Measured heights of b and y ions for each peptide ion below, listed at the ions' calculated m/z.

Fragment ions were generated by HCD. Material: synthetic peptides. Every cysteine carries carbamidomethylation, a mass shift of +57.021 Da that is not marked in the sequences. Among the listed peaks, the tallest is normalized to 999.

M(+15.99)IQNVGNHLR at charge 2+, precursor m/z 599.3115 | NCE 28
> (175.12) 213 (y1)
> (261.13) 269 (b2)
> (288.20) 140 (y2)
> (389.19) 272 (b3)
> (425.26) 113 (y3)
> (469.25) 218 (y8++)
> (503.23) 136 (b4)
> (525.79) 65 (y9++)
> (539.30) 131 (y4)
> (596.33) 999 (y5)
> (602.30) 300 (b5)
> (695.39) 308 (y6)
> (773.36) 18 (b7)
> (809.44) 736 (y7)
> (910.42) 59 (b8)
> (937.50) 891 (y8)
> (1023.50) 76 (b9)
> (1050.58) 51 (y9)

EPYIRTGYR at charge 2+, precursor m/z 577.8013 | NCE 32
> (175.12) 109 (y1)
> (227.10) 7 (b2)
> (326.68) 5 (y5++)
> (338.18) 6 (y2)
> (383.22) 13 (y6++)
> (390.17) 4 (b3)
> (395.20) 29 (y3)
> (464.75) 27 (y7++)
> (490.75) 1 (b8++)
> (496.25) 81 (y4)
> (503.25) 2 (b4)
> (513.28) 999 (y8++)
> (652.35) 5 (y5)
> (659.35) 8 (b5)
> (760.40) 2 (b6)
> (765.44) 5 (y6)
> (817.42) 4 (b7)
> (928.50) 4 (y7)
> (980.48) 24 (b8)

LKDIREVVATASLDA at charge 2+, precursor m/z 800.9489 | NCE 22
> (205.08) 71 (y2)
> (242.19) 40 (b2)
> (318.17) 50 (y3)
> (357.21) 61 (b3)
> (405.20) 89 (y4)
> (476.24) 78 (y5)
> (512.81) 17 (b9++)
> (563.33) 61 (b10++)
> (577.28) 89 (y6)
> (598.85) 183 (b11++)
> (626.40) 5 (b5)
> (642.37) 403 (b12++)
> (648.32) 95 (y7)
> (698.91) 443 (b13++)
> (744.41) 10 (y14++)
> (755.44) 10 (b6)
> (756.43) 999 (b14++)
> (854.51) 78 (b7)
> (953.58) 158 (b8)
> (1024.61) 107 (b9)
> (1125.66) 74 (b10)
> (1196.70) 92 (b11)
> (1244.68) 27 (y12)
> (1283.73) 42 (b12)
> (1359.71) 23 (y13)
> (1396.82) 13 (b13)